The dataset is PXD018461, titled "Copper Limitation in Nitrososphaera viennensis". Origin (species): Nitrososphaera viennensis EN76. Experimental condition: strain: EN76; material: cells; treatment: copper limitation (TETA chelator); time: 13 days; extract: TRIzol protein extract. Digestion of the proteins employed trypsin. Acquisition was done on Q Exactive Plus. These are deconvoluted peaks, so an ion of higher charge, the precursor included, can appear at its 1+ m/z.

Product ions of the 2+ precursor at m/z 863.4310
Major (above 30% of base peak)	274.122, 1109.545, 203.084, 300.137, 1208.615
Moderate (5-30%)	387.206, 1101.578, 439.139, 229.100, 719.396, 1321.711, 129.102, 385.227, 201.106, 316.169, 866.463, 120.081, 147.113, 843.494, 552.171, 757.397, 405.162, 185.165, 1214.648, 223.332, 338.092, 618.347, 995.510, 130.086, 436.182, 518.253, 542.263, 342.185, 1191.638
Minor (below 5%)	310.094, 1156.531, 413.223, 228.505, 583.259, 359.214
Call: MAAMLVNEFTEQTIK
Assignment confidence: 0.99
Modifications: none
Molecular formula: C75H124N18O24S2
Calculated mass: 1724.8477 Da
Precursor mass error: -0.2 ppm
Explained intensity: 61%
Organism: Nitrososphaera viennensis
Order not shown by the fragments: M1-A2, E11-I14
Peak annotations: y1 147.113; y5 618.347; y6 719.396; y7 866.463; y8 995.510; y9 1109.545; y10 1208.615; y11 1321.711; b2 203.084; b3 274.122; b4 405.162; b5 518.253; y1-18 129.102; y1-17 130.086; AML internal 316.169; AAML internal 387.206; imm F 120.081